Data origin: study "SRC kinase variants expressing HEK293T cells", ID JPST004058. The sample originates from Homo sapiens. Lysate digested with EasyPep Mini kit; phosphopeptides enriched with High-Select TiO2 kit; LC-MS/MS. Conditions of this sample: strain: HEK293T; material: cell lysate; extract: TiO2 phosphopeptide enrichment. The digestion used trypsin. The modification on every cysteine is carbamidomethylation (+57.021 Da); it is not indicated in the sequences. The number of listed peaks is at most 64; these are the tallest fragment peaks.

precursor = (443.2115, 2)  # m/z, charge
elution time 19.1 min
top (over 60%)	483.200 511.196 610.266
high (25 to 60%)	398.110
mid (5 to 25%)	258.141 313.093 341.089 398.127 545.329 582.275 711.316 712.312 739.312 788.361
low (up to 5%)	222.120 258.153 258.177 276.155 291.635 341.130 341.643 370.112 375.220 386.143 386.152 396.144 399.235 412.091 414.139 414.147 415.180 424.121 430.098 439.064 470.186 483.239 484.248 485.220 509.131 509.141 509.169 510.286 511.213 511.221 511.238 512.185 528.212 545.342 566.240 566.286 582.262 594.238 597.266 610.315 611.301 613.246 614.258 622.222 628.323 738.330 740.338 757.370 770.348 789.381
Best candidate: PY[Phospho]GIVEK (99%)
Mods: phosphorylation on Y2; Monoisotopic mass: 884.4045 Da; Precursor mass error: +4.5 ppm; Explained intensity: 74%; Bond coverage: 6 of 6; Protein match: NADH dehydrogenase [ubiquinone] 1 beta subcomplex subunit 6 (NDUFB6, O95139); Location: 94-100; Neutral mass: 884.408 Da; Order not fixed by the main ion series: none
Interpreted peaks: 258.141 = y_2-18; 276.155 = y_2; 313.093 = a_2; 341.089 = b_2; 370.112 = a_3; 375.220 = y_3; 398.110 = b_3; 414.139 = Y[Phospho]GI internal; 483.200 = a_4; 511.196 = b_4; 545.329 = y_5; 610.266 = b_5; 711.316 = a_6; 739.312 = b_6; 770.348 = y_6-18; 788.361 = y_6